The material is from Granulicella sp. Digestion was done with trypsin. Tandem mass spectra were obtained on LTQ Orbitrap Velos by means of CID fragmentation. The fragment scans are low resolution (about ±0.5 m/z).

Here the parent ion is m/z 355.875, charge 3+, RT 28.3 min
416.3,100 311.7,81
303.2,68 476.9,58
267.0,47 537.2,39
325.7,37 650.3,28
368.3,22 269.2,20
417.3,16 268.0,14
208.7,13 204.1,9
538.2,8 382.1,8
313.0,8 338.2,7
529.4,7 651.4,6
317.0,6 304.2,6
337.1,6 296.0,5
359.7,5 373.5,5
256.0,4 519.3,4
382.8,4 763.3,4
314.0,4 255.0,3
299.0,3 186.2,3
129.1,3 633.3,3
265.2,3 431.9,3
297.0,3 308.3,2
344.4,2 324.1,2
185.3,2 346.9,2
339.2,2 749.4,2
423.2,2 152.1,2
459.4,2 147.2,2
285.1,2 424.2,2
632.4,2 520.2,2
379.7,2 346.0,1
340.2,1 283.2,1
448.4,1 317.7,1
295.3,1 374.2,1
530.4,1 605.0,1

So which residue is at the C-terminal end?
It is lysine (K).

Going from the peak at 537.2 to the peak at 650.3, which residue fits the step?
A gap of 113.1 fits leucine or isoleucine (L/I), residue mass 113.1.

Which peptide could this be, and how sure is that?
IGHNDILVGK, confident, 99%

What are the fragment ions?
* 129.1 = y1-H2O
* 186.2 = y2-H2O
* 204.1 = y2
* 208.7 = y4++
* 265.2 = y5++
* 269.2 = b5++
* 303.2 = y3
* 325.7 = b6++
* 382.1 = b7++
* 416.3 = y4
* 417.3 = y4 isotope
* 431.9 = b8++
* 476.9 = y9++
* 529.4 = y5
* 530.4 = y5 isotope
* 537.2 = b5
* 538.2 = b5 isotope
* 633.3 = b6-NH3
* 650.3 = b6
* 651.4 = b6 isotope
* 763.3 = b7

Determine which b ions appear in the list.
b5, b6, b7 and b8.

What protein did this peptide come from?
DNA-directed RNA polymerase subunit beta (rpoB, A0A7W8E3P8, Granulicella aggregans), residues 990 to 999; number of other genes with the same peptide: 1.